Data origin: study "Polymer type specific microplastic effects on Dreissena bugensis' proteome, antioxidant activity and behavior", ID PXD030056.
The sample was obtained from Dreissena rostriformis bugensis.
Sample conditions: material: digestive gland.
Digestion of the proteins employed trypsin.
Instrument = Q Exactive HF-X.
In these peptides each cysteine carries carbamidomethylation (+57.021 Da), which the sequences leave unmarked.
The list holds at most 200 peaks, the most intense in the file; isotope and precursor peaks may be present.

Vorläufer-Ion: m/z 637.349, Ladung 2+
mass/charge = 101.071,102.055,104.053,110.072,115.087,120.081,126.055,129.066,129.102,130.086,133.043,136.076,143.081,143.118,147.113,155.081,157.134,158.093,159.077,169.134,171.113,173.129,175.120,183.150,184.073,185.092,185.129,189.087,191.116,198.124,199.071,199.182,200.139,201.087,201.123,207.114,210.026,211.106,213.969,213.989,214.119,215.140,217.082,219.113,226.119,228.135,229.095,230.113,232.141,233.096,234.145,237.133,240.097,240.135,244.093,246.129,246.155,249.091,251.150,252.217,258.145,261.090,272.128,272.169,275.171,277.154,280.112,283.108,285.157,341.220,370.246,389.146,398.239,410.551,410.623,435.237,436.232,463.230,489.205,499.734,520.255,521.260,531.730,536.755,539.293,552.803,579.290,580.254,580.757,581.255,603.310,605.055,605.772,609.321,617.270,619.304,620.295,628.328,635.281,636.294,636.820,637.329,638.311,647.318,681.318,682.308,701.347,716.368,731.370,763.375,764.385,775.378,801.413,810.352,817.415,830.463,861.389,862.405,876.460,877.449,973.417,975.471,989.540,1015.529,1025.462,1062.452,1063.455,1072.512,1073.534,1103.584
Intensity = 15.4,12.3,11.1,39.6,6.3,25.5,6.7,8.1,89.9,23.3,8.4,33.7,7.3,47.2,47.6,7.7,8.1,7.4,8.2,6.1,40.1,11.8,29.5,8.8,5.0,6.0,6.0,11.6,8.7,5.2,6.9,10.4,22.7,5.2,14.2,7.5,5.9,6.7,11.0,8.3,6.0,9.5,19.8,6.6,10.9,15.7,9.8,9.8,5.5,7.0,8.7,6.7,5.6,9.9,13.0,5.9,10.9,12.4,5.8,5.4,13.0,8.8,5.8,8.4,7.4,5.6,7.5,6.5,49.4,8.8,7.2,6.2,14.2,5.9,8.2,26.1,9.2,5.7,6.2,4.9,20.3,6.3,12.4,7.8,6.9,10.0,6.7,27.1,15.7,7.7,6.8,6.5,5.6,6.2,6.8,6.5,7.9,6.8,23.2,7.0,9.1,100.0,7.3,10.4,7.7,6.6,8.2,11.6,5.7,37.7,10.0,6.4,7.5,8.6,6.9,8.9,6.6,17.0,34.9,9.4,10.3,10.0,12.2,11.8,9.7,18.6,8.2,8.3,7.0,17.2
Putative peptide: AVNLIKDGGMQK
How sure: 99%
Mods: none; Calculated mass: 1272.6860 Da; Share of listed intensity explained: 32%; Bonds covered: 9 of 11; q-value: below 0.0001; Neutral mass: 1272.683 Da; Order not fixed by the main ion series: A1-V2, G9-M10
Annotated peaks: y1 +K = 147.113, y2 +Q = 275.171, y4 +GM = 463.230, y5 +G = 520.255, y6 +D = 635.281, y7 +K = 763.375, y8 +I = 876.460, y9 +L = 989.540, y10 +N = 1103.584, b2 +AV = 171.113, b3 +N = 285.157, b4 +L = 398.239, y1-H2O = 129.102, y1-NH3 = 130.086, y2-NH3 = 258.145, y6-H2O = 617.270, a2 = 143.118, a4 = 370.246, internal NLI = 341.220, imm(Q) = 101.071, imm(M) = 104.053, y5 isotope = 521.260, y7 isotope = 764.385